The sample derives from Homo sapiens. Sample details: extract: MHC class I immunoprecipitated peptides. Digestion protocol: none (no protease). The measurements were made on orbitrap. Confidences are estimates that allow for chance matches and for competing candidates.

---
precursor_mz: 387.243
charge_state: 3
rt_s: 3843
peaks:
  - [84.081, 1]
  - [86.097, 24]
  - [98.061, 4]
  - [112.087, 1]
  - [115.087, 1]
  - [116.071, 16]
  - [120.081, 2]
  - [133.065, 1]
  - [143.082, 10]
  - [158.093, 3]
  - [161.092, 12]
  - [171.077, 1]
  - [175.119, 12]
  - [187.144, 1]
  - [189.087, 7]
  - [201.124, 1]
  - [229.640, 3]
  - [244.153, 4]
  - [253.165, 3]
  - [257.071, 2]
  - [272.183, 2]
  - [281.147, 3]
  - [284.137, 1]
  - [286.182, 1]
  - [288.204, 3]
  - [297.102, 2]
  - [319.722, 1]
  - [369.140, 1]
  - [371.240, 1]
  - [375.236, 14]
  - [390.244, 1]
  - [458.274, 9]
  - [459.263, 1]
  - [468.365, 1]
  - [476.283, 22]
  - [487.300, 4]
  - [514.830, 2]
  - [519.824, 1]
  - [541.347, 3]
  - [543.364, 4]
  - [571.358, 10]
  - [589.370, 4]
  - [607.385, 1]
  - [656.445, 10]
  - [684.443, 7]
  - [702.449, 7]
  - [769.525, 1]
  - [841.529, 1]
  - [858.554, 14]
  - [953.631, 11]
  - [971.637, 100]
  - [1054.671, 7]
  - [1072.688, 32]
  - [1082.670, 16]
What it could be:
1. STIRLLTSLR - high
Intensity explained: 79%; Cleavages seen: 9 of 9; From protein: T-complex protein 1 subunit gamma (CCT3, P49368); Location: 458-467; Organism: Homo sapiens
Assignments:
ion	m/z
y1	175.119
y2	288.204
y3	375.236
y4	476.283
y5	589.370
y6	702.449
y7	858.554
y8	971.637
y9	1072.688
b2	189.087
b4	458.274
b4++	229.640
b5	571.358
b5++	286.182
b6	684.443
y1-NH3	158.093
y7-NH3	841.529
y8-H2O	953.631
y9-H2O	1054.671
b2-H2O	171.077
a2	161.092
a5	543.364
a6	656.445
int(SL)	201.124
int(TIR)	371.240
imm(L/I)	86.097
imm(R-NH3)	112.087